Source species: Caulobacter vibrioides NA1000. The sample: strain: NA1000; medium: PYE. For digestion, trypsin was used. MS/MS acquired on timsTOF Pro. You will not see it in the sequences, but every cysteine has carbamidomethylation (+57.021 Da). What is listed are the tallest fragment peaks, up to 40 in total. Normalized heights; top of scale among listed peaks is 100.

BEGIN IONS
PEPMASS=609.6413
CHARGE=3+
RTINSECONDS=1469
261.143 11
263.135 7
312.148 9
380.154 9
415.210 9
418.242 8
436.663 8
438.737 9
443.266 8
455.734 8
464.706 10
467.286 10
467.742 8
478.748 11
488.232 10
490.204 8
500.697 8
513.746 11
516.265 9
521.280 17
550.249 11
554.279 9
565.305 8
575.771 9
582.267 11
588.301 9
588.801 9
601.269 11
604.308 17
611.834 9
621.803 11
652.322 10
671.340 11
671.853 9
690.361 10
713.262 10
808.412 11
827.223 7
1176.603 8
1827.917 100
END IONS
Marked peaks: {"b5": 521.280, "y15-NH3^2+": 808.412, "b12^2+": 621.803, "b5^2+": 261.143, "b13^2+": 671.340, "b6": 652.322, "y11^2+": 588.301, "y11^2+ isotope": 588.801, "y3": 415.210}
First choice: HGVQVMIEGPGHVAMHK - highly likely, 90%
Chemical formula: C79H127N25O21S2
Precursor error: -3.2 ppm
Intensity explained: 21%
Cleavages seen: 5 of 16
From protein: Phosphomethylpyrimidine synthase (thiC, B8GX84)
Order not fixed by the main ion series: H1-V5, I7-H12, M15-K17